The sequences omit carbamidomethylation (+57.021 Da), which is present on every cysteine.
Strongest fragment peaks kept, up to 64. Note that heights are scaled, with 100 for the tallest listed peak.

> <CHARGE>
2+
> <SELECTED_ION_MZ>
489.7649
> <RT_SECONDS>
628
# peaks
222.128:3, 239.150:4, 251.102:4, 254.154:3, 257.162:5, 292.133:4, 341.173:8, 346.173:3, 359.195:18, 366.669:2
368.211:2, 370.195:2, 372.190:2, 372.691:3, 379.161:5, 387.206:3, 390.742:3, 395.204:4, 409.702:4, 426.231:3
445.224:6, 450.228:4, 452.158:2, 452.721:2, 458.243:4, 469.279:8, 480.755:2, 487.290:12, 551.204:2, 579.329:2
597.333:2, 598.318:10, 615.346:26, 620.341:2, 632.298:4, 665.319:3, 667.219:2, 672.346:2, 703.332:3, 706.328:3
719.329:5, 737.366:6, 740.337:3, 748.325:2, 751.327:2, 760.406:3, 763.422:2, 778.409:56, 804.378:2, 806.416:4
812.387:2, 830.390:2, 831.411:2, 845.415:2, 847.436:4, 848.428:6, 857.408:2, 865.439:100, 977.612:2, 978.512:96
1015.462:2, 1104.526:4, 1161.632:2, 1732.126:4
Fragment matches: 359.195 (y3 +PDK) | 487.290 (y4 +K) | 615.346 (y5 +Q) | 778.409 (y6 +Y) | 865.439 (y7 +S) | 620.341 (b5) | 469.279 (y4-H2O) | 597.333 (y5-H2O) | 598.318 (y5-NH3) | 760.406 (y6-H2O) | 847.436 (y7-H2O) | 848.428 (y7-NH3) | 346.173 (b3-H2O) | 480.755 (precursor-H2O^2) | 251.102 (internal SY) | 257.162 (internal QK) | 379.161 (internal SYQ)
Match: ISYQKPDK
Estimated confidence: 99%
Mods: none
Formula: C44H71N11O14
Calculated monoisotopic mass: 977.5182 Da
Bonds covered: 5 of 7
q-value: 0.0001
Organism: Flavobacterium johnsoniae
Observed mass: 977.515 Da

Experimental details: The biological source of the sample is Flavobacterium johnsoniae. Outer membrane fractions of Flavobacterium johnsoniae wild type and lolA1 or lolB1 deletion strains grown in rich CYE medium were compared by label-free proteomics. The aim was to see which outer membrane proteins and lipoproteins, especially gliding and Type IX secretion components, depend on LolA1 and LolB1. The proteins were cleaved with trypsin. Tandem mass spectra were obtained on timsTOF Pro.